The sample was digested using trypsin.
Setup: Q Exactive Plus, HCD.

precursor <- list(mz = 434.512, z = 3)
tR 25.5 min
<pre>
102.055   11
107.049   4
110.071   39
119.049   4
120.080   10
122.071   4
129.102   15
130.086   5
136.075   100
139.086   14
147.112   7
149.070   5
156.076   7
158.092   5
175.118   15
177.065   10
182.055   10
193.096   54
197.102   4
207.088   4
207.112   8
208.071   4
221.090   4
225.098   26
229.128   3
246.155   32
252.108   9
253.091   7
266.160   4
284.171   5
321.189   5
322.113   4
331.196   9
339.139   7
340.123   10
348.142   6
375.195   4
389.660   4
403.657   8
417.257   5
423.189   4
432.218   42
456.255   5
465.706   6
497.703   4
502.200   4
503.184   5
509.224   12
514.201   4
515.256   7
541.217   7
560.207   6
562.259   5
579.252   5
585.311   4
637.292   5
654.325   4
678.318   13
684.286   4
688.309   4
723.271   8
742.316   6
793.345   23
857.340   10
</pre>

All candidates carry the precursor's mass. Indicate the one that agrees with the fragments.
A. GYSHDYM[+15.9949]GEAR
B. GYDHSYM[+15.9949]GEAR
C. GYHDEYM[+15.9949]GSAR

Pick A, GYSHDYM[+15.9949]GEAR.

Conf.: confident
Marked peaks: 136.08 = imm(Y), 193.10 = a(2), 432.22 = y(4), 110.07 = imm(H), 246.16 = y(2), 225.10 = SH internal, 793.35 = y(7)-64, 175.12 = y(1), 678.32 = y(6)-64, 509.22 = y(9)-64(2+), 102.06 = imm(E), 857.34 = y(7), 340.12 = SHD internal, 723.27 = b(6), 515.26 = y(5)-64, 541.22 = y(9)(2+), 253.09 = HD internal, 560.21 = b(5), 465.71 = y(8)-64(2+), 742.32 = y(6), 158.09 = y(1)-17, 503.18 = YSHD internal, 579.25 = y(5), 221.09 = b(2), 197.10 = SH-28 internal, 375.20 = y(3), 497.70 = y(8)(2+), 322.11 = SHD-18 internal, 207.09 = SH-18 internal, 229.13 = y(2)-17